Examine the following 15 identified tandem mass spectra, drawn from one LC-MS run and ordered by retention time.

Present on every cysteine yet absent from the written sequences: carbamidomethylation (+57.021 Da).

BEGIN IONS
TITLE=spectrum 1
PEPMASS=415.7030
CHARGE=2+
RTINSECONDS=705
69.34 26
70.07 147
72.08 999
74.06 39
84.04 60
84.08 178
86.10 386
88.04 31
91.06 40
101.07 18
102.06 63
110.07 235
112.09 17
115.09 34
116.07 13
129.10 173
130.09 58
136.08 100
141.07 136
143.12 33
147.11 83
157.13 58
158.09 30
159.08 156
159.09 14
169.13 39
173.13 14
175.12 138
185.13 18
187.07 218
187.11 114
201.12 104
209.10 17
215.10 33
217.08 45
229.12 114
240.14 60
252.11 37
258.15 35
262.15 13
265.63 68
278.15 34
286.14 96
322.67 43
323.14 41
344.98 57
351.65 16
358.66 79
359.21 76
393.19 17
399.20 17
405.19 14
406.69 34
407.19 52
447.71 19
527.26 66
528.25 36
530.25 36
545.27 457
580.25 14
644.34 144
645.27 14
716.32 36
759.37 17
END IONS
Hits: {"ADVEGPSR": "99%"}
Formula: C33H55N11O14; Monoisotopic mass: 829.3930 Da; Mass error: -1.9 ppm; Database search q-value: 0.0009; Precursor neutral mass: 829.391 Da; Stretches of unproven order: E4-G5
Fragment assignments:
immonium P 70.07
immonium V 72.08
immonium E-18 84.04
immonium D 88.04
immonium E 102.06
immonium R-17 112.09
y1-17 158.09
a2 159.08
y1 175.12
b2 187.07
internal DV-28 187.11
internal VE-28 201.12
internal DV 215.10
internal VE 229.12
a3 258.15
y2 262.15
b3 286.14
y6(2+) 322.67
y3 359.21
y4-17 399.20
p-18(2+) 406.69
y5-18 527.26
y5 545.27
y6 644.34
y7 759.37

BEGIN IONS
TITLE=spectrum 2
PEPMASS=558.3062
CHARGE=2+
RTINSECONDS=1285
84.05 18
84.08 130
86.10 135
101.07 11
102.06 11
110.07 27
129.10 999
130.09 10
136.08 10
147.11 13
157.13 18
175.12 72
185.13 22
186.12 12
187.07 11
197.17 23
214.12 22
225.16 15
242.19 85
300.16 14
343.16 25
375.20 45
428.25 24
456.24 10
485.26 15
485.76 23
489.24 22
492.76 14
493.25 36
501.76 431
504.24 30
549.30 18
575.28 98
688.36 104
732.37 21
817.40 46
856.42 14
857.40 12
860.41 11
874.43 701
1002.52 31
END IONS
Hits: {"IKGELAEAER": "99%"}
Formula: C47H82N14O17; Monoisotopic mass: 1114.5982 Da; Mass error: -0.3 ppm; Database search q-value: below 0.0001; Precursor neutral mass: 1114.598 Da; Stretches of unproven order: A8-E9
Fragment assignments:
immonium E-18 84.05
immonium K-17 84.08
immonium L/I 86.10
immonium E 102.06
internal LA-28 157.13
y1 175.12
internal LA 185.13
internal KG 186.12
internal GE 187.07
b2-17 225.16
b2 242.19
internal GEL 300.16
y3 375.20
b4 428.25
y9-18(2+) 492.76
y9-17(2+) 493.25
y9(2+) 501.76
y4 504.24
p-18(2+) 549.30
y5 575.28
y6 688.36
y7 817.40
y8-18 856.42
y8-17 857.40
y8 874.43
y9 1002.52

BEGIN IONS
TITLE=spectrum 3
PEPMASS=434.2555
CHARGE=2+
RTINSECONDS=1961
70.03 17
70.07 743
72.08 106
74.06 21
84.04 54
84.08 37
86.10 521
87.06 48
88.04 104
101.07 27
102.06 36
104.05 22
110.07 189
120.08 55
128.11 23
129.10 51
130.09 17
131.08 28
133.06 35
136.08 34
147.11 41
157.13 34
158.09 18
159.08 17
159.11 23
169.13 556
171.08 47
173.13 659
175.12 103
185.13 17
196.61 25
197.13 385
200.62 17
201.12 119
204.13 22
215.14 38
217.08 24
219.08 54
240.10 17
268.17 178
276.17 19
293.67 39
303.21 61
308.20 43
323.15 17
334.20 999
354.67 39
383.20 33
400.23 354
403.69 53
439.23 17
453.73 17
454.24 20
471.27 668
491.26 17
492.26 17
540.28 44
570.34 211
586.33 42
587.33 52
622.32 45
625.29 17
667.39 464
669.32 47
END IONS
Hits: {"SIPVAPGAR": "99%"}
Formula: C38H66N12O11; Monoisotopic mass: 866.4974 Da; Mass error: -1.1 ppm; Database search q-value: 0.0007; Precursor neutral mass: 866.496 Da; Stretches of unproven order: S1-I2, P6-A8
Fragment assignments:
immonium P 70.07
immonium V 72.08
immonium L/I 86.10
y1-17 158.09
internal PV-28 169.13
a2 173.13
y1 175.12
internal PV 197.13
y4(2+) 200.62
b2 201.12
internal PVA 268.17
y7(2+) 334.20
y4-17 383.20
y4 400.23
y5-17 454.24
y5 471.27
y6 570.34
y7 667.39

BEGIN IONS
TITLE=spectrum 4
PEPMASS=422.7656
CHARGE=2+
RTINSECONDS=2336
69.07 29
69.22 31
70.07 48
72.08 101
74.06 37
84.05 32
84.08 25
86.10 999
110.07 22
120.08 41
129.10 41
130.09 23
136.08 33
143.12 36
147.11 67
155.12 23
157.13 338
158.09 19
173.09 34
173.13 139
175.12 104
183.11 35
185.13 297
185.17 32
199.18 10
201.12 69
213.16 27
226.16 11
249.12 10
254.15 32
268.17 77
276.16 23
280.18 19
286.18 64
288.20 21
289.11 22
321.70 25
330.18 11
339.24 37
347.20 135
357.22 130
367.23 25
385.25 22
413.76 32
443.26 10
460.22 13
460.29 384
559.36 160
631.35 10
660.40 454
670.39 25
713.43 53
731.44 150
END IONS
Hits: {"IATVLATR": "99%"}
Formula: C37H69N11O11; Monoisotopic mass: 843.5178 Da; Mass error: -1.4 ppm; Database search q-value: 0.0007; Precursor neutral mass: 843.517 Da; Stretches of unproven order: A6-T7
Fragment assignments:
immonium V 72.08
immonium T 74.06
immonium L/I 86.10
a2 157.13
y1-17 158.09
internal AT 173.09
internal TV-28 173.13
y1 175.12
internal TV-18 183.11
b2 185.13
internal VL-28 185.17
internal TV 201.12
internal VL 213.16
b3-18 268.17
y5(2+) 280.18
b3 286.18
y6-18(2+) 321.70
y3-17 330.18
y3 347.20
y7-18(2+) 357.22
b4-18 367.23
b4 385.25
p-18(2+) 413.76
y4-17 443.26
y4 460.29
y5 559.36
y6 660.40
y7-18 713.43
y7 731.44

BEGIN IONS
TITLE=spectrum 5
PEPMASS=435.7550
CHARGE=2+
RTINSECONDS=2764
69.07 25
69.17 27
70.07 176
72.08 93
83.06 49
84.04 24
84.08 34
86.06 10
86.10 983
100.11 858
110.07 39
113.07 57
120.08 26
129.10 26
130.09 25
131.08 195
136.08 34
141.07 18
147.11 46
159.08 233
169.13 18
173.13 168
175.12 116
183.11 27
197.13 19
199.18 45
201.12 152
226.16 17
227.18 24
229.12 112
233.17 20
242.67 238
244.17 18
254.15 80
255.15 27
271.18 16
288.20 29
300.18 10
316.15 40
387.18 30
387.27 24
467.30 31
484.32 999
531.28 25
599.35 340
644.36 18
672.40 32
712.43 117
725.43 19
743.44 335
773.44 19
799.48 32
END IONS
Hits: {"ASLDPVLR": "99%"}
Formula: C38H67N11O12; Monoisotopic mass: 869.4971 Da; Mass error: -1.9 ppm; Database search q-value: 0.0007; Precursor neutral mass: 869.495 Da; Stretches of unproven order: none
Fragment assignments:
immonium P 70.07
immonium V 72.08
immonium L/I 86.10
a2 131.08
b2-18 141.07
b2 159.08
internal PV-28 169.13
internal SL-28 173.13
y1 175.12
internal SL-18 183.11
internal PV 197.13
internal SL 201.12
internal LD 229.12
y4(2+) 242.67
a3 244.17
b3-18 254.15
y2-17 271.18
y2 288.20
y5(2+) 300.18
internal SLD 316.15
b4 387.18
y3 387.27
y4-17 467.30
y4 484.32
y5 599.35
y6 712.43
y7 799.48

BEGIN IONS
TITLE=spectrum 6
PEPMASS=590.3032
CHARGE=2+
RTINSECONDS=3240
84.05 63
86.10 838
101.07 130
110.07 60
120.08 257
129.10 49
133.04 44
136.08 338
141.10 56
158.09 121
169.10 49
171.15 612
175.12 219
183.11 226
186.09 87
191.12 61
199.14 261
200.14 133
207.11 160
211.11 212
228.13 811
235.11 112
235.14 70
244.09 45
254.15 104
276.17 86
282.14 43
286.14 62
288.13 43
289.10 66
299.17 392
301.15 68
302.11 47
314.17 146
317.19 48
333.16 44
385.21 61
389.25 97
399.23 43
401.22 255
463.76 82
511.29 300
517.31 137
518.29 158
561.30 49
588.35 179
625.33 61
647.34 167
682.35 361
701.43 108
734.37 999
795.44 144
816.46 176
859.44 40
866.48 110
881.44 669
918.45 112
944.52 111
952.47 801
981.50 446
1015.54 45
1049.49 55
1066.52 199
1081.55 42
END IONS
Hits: {"LNAFSEEITR": "99%"}
Formula: C51H82N14O18; Monoisotopic mass: 1178.5932 Da; Mass error: -1.1 ppm; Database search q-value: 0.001; Precursor neutral mass: 1178.592 Da; Stretches of unproven order: none
Fragment assignments:
immonium E-18 84.05
immonium L/I 86.10
immonium F 120.08
y1-17 158.09
y1 175.12
internal NA 186.09
a2 200.14
internal FS-28 207.11
b2-17 211.11
b2 228.13
internal FS 235.11
y2 276.17
b3-17 282.14
b3 299.17
internal NAF 333.16
y3 389.25
y4 518.29
y5 647.34
y6 734.37
y7 881.44
y8 952.47
y9-17 1049.49
y9 1066.52

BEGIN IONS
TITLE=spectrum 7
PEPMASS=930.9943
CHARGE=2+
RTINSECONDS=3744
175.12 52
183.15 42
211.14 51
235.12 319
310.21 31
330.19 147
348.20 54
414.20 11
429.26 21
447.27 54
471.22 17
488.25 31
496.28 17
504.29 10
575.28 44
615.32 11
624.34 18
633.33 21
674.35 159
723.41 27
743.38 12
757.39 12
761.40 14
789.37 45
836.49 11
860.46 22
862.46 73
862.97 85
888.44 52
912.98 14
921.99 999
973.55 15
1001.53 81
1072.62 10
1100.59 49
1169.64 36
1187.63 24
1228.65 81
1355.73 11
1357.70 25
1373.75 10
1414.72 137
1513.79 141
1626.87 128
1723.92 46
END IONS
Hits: {"HPIVGEGAVIVDVSPSER": "99%"}
Formula: C81H133N23O27; Monoisotopic mass: 1859.9741 Da; Mass error: -0.0 ppm; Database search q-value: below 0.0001; Precursor neutral mass: 1859.974 Da; Stretches of unproven order: G7-A8, P15-E17
Fragment assignments:
y1 175.12
internal PI-28 183.15
internal PI 211.14
b2 235.12
internal PIV 310.21
b3-18 330.19
b3 348.20
b4-18 429.26
b4 447.27
y4-17 471.22
y4 488.25
internal PIVGE 496.28
b5 504.29
y5 575.28
b6-18 615.32
b6 633.33
y6 674.35
b8-18 743.38
y15(2+) 757.39
b8 761.40
y7 789.37
b9 860.46
y17(2+) 862.46
y17(2+) M+1 862.97
y8 888.44
p-18(2+) 921.99
b10 973.55
y9 1001.53
b11 1072.62
y10 1100.59
b12-18 1169.64
b12 1187.63
y12 1228.65
b14-18 1355.73
y13 1357.70
b14 1373.75
y14 1414.72
y15 1513.79
y16 1626.87
y17 1723.92

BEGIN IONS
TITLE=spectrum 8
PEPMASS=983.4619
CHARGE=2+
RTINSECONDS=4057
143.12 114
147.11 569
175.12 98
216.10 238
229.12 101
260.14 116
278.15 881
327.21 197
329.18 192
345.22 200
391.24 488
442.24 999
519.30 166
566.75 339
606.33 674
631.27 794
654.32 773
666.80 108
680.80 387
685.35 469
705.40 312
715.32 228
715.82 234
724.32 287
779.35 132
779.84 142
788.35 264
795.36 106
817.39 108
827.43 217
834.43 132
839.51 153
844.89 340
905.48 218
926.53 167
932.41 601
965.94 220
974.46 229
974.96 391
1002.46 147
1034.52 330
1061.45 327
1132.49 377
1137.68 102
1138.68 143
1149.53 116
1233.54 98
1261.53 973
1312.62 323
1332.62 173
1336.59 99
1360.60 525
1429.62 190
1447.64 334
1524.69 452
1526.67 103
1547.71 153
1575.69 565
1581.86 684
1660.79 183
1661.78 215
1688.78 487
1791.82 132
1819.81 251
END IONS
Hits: {"GLRDPDYDEAEVSQIMK": "99%"}
Formula: C83H132N22O31S; Monoisotopic mass: 1964.9150 Da; Mass error: -2.9 ppm; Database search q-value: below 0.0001; Precursor neutral mass: 1964.909 Da; Stretches of unproven order: G1-R3, P5-D6
Fragment assignments:
a2 143.12
y1 147.11
internal SQ 216.10
internal EV 229.12
y2-18 260.14
y2 278.15
b3 327.21
internal SQI 329.18
y3 391.24
b4 442.24
y4 519.30
b10(2+) 566.75
y5 606.33
b11(2+) 631.27
b6 654.32
b12(2+) 680.80
y6 705.40
b13-18(2+) 715.32
b13-18(2+) M+1 715.82
b13(2+) 724.32
b14-18(2+) 779.35
b14-18(2+) M+1 779.84
b14(2+) 788.35
b7 817.39
b15(2+) 844.89
y8 905.48
b8 932.41
p-18(2+) 974.46
p-17(2+) 974.96
y9 1034.52
b9 1061.45
b10 1132.49
a11 1233.54
b11 1261.53
y11 1312.62
b12 1360.60
b13-18 1429.62
b13 1447.64
y13 1524.69
b14 1575.69
a15 1660.79
a15 M+1 1661.78
b15 1688.78
a16 1791.82
b16 1819.81

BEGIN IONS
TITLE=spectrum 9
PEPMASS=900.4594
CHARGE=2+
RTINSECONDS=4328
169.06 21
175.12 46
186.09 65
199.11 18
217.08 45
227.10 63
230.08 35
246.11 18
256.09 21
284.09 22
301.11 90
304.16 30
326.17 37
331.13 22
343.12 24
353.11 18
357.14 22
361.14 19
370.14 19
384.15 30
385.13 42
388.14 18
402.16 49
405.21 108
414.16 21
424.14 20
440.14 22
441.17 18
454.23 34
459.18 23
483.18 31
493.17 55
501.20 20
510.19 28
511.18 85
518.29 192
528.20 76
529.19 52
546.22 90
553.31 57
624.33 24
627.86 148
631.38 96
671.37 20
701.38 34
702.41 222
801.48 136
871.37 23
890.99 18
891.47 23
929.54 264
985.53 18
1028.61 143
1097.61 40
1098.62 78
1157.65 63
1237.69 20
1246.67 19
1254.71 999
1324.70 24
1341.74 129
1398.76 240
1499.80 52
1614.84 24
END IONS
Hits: {"ANDTGSPEVQVAILTER": "99%"}
Formula: C75H126N22O29; Monoisotopic mass: 1798.9061 Da; Mass error: -1.0 ppm; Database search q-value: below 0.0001; Precursor neutral mass: 1798.904 Da; Stretches of unproven order: A1-N2
Fragment assignments:
b2-17 169.06
y1 175.12
b2 186.09
internal PE-28 199.11
internal DT 217.08
internal PE 227.10
internal ND 230.08
internal TGS 246.11
b3-17 284.09
b3 301.11
y2 304.16
internal PEV 326.17
internal NDT 331.13
internal DTGS 361.14
b4-18 384.15
b4-17 385.13
internal NDTG 388.14
b4 402.16
y3 405.21
b5-18 441.17
internal PEVQ 454.23
b5 459.18
y4 518.29
b6-18 528.20
b6-17 529.19
b6 546.22
internal PEVQVA 624.33
y11(2+) 627.86
y5 631.38
y12(2+) 671.37
y6 702.41
y7 801.48
b9 871.37
y8 929.54
y9 1028.61
y10 1157.65
y11-17 1237.69
y11 1254.71
y12-17 1324.70
y12 1341.74
y13 1398.76
y14 1499.80
y15 1614.84

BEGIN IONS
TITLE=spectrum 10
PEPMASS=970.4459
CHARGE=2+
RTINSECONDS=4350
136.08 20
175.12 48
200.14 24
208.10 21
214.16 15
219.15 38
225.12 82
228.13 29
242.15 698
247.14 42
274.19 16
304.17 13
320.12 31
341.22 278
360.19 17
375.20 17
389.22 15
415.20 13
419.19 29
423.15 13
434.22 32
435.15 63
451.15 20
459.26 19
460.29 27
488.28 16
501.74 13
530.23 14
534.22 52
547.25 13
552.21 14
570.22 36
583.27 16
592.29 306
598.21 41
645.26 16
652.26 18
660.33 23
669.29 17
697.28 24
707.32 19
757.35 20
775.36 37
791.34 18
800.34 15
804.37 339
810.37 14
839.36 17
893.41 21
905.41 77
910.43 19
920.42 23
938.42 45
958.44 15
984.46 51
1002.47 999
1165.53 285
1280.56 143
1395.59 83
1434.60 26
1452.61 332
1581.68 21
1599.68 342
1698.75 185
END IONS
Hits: {"LQVFGDDYPTPDGTCVR": "99%"}
Formula: C84H126N22O29S; Monoisotopic mass: 1938.8782 Da; Mass error: -0.5 ppm; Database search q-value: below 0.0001; Precursor neutral mass: 1938.877 Da; Stretches of unproven order: L1-Q2, P11-D12, G13-T14
Fragment assignments:
immonium Y 136.08
y1 175.12
internal QV-28 200.14
a2 214.16
internal VF-28 219.15
b2-17 225.12
internal QV 228.13
b2 242.15
internal VF 247.14
y2 274.19
internal VFG 304.17
internal FGD 320.12
b3 341.22
internal QVF 375.20
internal VFGD 419.19
y3 434.22
internal FGDD 435.15
internal GDDY 451.15
a4 460.29
b4 488.28
y9(2+) 501.74
y10(2+) 583.27
y5 592.29
b6 660.33
b7-18 757.35
b7 775.36
y14-18(2+) 791.34
y14(2+) 800.34
y7 804.37
y8 905.41
a8 910.43
b8-18 920.42
b8 938.42
y9-18 984.46
y9 1002.47
y10 1165.53
y11 1280.56
y12 1395.59
y13-18 1434.60
y13 1452.61
y14-18 1581.68
y14 1599.68
y15 1698.75

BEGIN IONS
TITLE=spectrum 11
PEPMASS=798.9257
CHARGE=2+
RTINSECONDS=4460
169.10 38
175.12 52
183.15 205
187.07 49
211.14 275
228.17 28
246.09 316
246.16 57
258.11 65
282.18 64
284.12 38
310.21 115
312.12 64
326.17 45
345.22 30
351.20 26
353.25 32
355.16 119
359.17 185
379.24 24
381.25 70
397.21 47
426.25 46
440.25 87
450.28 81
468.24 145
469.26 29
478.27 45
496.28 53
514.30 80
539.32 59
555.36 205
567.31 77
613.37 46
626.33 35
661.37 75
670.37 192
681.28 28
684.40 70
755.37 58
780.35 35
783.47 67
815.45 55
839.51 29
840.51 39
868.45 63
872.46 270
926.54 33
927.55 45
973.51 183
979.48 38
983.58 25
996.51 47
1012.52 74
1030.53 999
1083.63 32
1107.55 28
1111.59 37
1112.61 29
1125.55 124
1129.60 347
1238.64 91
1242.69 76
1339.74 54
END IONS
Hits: {"ADAPLVGTGMEPIVAR": "99%"}
Formula: C69H117N19O22S; Monoisotopic mass: 1595.8341 Da; Mass error: +1.7 ppm; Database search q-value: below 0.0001; Precursor neutral mass: 1595.837 Da; Stretches of unproven order: A1-D2, P12-I13
Fragment assignments:
internal AP 169.10
y1 175.12
internal PL-28 183.15
b2 187.07
internal PL 211.14
y2 246.16
b3 258.11
internal APL 282.18
internal DAP 284.12
internal PLV 310.21
y3 345.22
b4 355.16
internal APLV 381.25
internal DAPL 397.21
a5 440.25
b5 468.24
a6 539.32
y5 555.36
b6 567.31
y13-18(2+) 661.37
y13(2+) 670.37
y6 684.40
y7 815.45
y8 872.46
y9 973.51
y10-18 1012.52
y10 1030.53
y11-18 1111.59
y11 1129.60
y12 1242.69
y13 1339.74

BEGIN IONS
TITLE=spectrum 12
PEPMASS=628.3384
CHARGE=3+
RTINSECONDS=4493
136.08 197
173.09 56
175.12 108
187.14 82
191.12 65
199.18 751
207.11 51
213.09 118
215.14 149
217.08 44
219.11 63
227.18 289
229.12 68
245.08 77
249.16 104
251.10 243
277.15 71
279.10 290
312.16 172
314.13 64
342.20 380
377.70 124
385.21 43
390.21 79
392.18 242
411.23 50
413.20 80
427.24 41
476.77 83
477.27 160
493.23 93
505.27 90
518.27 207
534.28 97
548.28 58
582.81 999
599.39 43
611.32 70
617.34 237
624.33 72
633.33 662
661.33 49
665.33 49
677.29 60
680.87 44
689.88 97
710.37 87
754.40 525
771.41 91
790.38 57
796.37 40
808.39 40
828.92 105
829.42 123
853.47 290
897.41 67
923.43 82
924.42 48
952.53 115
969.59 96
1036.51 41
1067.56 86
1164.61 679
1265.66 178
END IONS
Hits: {"LLDYITPDVVHVQSAGR": "99%"}
Formula: C84H135N23O26; Monoisotopic mass: 1881.9949 Da; Mass error: -0.8 ppm; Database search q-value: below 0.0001; Precursor neutral mass: 1881.993 Da; Stretches of unproven order: S14-G16
Fragment assignments:
immonium Y 136.08
y1 175.12
internal IT-28 187.14
a2 199.18
internal PD 213.09
internal IT 215.14
b2 227.18
internal LD 229.12
internal YI-28 249.16
internal DY-28 251.10
internal YI 277.15
internal DY 279.10
internal PDV 312.16
internal TPD 314.13
b3 342.20
y7(2+) 377.70
y4 390.21
internal LDY 392.18
internal PDVV 411.23
internal TPDV 413.20
y8(2+) 427.24
y9(2+) 476.77
a4 477.27
internal DYIT 493.23
b4 505.27
y5 518.27
y10(2+) 534.28
internal PDVVH 548.28
y11(2+) 582.81
y6 617.34
y12-18(2+) 624.33
y12(2+) 633.33
y13-18(2+) 680.87
y13(2+) 689.88
y7 754.40
y14(2+) 771.41
y15(2+) 828.92
y15(2+) M+1 829.42
y8 853.47
y9 952.53
y10 1067.56
y11 1164.61
y12 1265.66

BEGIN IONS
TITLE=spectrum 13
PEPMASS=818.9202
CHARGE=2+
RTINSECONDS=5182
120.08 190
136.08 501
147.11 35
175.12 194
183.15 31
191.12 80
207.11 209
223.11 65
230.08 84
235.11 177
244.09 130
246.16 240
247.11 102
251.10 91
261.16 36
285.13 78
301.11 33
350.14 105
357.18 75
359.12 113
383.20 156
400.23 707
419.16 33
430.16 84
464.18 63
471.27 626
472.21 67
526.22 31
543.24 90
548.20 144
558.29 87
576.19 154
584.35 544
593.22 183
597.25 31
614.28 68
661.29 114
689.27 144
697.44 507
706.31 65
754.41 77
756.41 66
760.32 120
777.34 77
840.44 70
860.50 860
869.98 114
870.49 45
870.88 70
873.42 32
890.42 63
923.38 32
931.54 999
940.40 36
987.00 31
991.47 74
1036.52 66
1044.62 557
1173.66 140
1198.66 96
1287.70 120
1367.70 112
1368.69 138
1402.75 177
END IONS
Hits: {"YADNELAYILAPQR": "99%"}
Formula: C74H113N19O23; Monoisotopic mass: 1635.8257 Da; Mass error: +0.1 ppm; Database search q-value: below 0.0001; Precursor neutral mass: 1635.826 Da; Stretches of unproven order: Y1-A2, P12-Q13
Fragment assignments:
immonium Y 136.08
y1 175.12
a2 207.11
internal DN 230.08
b2 235.11
internal NE 244.09
internal ADN 301.11
b3 350.14
internal NEL 357.18
internal DNE 359.12
y3-17 383.20
y3 400.23
internal ADNE 430.16
b4 464.18
y4 471.27
internal DNEL 472.21
b5-17 576.19
y5 584.35
b5 593.22
b6-17 689.27
y6 697.44
b6 706.31
b7-17 760.32
b7 777.34
y7 860.50
b8-17 923.38
y8 931.54
b8 940.40
y9 1044.62
y10 1173.66
y11 1287.70

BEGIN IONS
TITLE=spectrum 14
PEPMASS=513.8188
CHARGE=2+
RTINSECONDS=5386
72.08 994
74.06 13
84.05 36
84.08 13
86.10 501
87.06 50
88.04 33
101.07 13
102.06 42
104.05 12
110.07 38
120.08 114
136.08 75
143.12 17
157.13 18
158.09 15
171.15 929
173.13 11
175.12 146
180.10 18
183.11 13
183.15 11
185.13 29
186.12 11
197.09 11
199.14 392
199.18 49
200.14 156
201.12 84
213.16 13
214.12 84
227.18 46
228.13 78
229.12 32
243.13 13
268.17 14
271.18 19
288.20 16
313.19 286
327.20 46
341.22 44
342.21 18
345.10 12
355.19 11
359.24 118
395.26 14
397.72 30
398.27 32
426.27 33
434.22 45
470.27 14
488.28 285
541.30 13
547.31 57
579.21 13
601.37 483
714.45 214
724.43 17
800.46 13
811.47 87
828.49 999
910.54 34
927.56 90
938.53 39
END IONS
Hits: {"VVNLLEALR": "99%"}
Formula: C46H83N13O13; Monoisotopic mass: 1025.6233 Da; Mass error: -0.3 ppm; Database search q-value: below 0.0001; Precursor neutral mass: 1025.623 Da; Stretches of unproven order: none
Fragment assignments:
immonium V 72.08
immonium E-18 84.05
immonium L/I 86.10
immonium N 87.06
immonium E 102.06
internal AL-28 157.13
y1-17 158.09
a2 171.15
y1 175.12
internal AL 185.13
internal VN-28 186.12
b2 199.14
internal LL-28 199.18
internal NL-28 200.14
internal VN 214.12
internal LL 227.18
internal NL 228.13
internal LE 243.13
y2-17 271.18
y2 288.20
b3 313.19
internal VNL 327.20
internal NLL 341.22
y3-17 342.21
y3 359.24
a4 398.27
b4 426.27
y4 488.28
y5 601.37
y6 714.45
y7-17 811.47
y7 828.49
y8-17 910.54
y8 927.56

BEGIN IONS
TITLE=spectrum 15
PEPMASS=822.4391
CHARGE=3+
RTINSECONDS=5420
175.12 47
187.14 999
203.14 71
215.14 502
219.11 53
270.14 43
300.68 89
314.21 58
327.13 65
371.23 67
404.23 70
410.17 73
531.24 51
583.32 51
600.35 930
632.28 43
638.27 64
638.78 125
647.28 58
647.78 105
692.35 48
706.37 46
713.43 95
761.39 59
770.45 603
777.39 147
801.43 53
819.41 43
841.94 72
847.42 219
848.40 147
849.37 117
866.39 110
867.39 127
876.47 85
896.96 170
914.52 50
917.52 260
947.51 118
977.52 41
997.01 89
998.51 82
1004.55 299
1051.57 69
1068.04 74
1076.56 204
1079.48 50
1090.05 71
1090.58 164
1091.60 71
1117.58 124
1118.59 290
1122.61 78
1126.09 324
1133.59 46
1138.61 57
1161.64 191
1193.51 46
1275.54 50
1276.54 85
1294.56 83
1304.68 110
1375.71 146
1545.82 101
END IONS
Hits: {"TIVGVNAQHGIAWNSFGLPVQTR": "99%"}
Formula: C111H173N33O31; Monoisotopic mass: 2464.2975 Da; Mass error: -0.8 ppm; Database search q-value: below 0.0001; Precursor neutral mass: 2464.295 Da; Stretches of unproven order: T1-I2, N6-Q8, P19-V20, Q21-T22
Fragment assignments:
y1 175.12
a2 187.14
b2 215.14
y5(2+) 300.68
b3 314.21
b4 371.23
y3 404.23
y5-17 583.32
y5 600.35
y6 713.43
y7 770.45
y15(2+) 841.94
y8 917.52
b10 977.52
y18(2+) 998.51
y9 1004.55
y20-17(2+) 1068.04
y20(2+) 1076.56
y21-17(2+) 1117.58
y10 1118.59
y21(2+) 1126.09
b12 1161.64
y11 1304.68
y12 1375.71
y14 1545.82
Likely interfering peptide: TSVGESLVGDGNEVAHIDLIMGPR, 3+, precursor 822.74. Ions: y7 801.43, y8 914.52, y9 1051.57, y10 1122.61

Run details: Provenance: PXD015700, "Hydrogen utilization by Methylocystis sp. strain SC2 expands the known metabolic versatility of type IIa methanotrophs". Taxon: Methylocystis hydrogenophila. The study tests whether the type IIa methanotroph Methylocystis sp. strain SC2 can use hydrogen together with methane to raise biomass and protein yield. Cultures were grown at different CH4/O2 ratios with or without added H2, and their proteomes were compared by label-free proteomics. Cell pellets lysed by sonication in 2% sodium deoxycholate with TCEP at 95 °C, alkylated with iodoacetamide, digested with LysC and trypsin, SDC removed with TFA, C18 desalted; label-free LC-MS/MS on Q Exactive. Sample details: strain: SC2; material: cells. enzyme=trypsin. Instrument: Q Exactive.